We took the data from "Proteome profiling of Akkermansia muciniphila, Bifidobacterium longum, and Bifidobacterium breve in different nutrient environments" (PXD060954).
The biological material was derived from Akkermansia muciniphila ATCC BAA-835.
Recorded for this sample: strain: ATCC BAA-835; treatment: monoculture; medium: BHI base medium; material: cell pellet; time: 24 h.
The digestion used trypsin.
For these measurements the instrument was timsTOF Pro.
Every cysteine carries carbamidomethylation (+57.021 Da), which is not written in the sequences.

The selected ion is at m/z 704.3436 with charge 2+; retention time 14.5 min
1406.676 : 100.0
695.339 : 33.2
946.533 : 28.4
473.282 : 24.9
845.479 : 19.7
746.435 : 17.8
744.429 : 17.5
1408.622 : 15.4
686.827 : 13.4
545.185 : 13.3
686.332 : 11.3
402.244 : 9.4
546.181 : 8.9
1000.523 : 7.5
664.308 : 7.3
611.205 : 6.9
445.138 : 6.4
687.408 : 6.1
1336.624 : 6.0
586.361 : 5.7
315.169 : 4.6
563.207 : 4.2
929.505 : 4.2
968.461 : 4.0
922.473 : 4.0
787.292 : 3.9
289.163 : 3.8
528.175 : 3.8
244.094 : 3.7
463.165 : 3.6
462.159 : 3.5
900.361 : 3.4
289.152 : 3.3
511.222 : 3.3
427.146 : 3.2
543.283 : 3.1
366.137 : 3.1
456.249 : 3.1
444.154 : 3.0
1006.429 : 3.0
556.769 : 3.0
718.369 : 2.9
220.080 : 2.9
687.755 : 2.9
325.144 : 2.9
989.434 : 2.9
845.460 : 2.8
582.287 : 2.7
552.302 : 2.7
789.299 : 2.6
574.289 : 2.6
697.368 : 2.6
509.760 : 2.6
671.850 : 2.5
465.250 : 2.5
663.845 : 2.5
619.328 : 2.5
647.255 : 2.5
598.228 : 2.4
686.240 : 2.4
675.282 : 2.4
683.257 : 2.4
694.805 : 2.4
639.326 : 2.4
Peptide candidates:
* QDW[Dioxidation]TTGTLALGGR (confidence 90%)
Molecular formula: C59H94N18O22
Annotated peaks:
289.163,y3
402.244,y4
473.282,y5
586.361,y6
687.408,y7
744.429,y8
845.479,y9
946.533,y10
244.094,b2
462.159,b3
563.207,b4
1006.429,b9
456.249,y5-NH3
929.505,y10-NH3
465.250,y10-NH3²⁺
574.289,y11-NH3²⁺
444.154,b3-H2O
445.138,b3-NH3
546.181,b4-NH3
989.434,b9-NH3
695.339,precursor-H2O²⁺